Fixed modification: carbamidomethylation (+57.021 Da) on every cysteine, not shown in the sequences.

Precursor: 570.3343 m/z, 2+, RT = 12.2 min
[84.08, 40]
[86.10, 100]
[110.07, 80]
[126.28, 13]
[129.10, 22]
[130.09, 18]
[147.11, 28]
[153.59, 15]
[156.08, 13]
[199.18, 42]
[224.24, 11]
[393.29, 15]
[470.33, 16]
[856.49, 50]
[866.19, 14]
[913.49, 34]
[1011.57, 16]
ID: ILAARPYAHK
Posterior probability: 90%
Modifications: none
Formula: C53H86N16O12
Precursor mass error: -6.2 ppm
Intensity explained: 79%
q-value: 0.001
Protein: ATP synthase gamma chain (atpG, A0A0K2G6Y5)
Protein positions: 39-48
Species: Nitrospira moscoviensis
Labelled peaks: Imm-K-NH3 84.08; Imm-L/I 86.10; Imm-H 110.07; y1-H2O+ 129.10; y1-NH3+ 130.09; y1+ 147.11; a2+ 199.18; b8+ 856.49; y8+ 913.49

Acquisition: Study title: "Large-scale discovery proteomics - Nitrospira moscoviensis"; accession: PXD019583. Origin (species): Nitrospira moscoviensis. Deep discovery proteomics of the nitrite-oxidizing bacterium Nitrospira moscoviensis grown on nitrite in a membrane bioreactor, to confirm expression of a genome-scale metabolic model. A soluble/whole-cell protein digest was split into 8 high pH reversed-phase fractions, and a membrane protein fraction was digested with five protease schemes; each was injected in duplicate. The sample: run type: fraction series; strain: M-1; genome: NZ_CP011801.1; material: cells; medium: NOB mineral salts medium with nitrite; setting: membrane bioreactor, steady state; extract: soluble protein fraction, high pH reversed-phase fractionated; fraction: high pH fraction 5. Proteins were proteolysed with trypsin. Measurements were performed with Q Exactive as the instrument.